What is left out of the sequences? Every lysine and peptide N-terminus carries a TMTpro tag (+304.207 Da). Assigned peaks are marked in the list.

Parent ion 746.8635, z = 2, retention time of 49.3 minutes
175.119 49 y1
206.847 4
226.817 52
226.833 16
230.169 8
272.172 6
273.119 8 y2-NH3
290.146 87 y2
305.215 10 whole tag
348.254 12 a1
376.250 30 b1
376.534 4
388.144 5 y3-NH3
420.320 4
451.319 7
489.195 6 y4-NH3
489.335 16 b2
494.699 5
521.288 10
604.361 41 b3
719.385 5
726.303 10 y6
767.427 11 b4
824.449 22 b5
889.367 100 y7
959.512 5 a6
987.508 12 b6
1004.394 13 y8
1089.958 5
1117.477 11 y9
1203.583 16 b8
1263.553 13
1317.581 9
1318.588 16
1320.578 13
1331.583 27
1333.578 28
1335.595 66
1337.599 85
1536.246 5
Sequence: AIN[Deamidated]YGYTDDR [0.99]
Mass error: -2.8 ppm; Intensity explained: 55%; Bond coverage: 8 of 9; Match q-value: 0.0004; Measured neutral mass: 1491.712 Da

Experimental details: The protein sample was treated with trypsin for digestion. MS used: Orbitrap Fusion Lumos.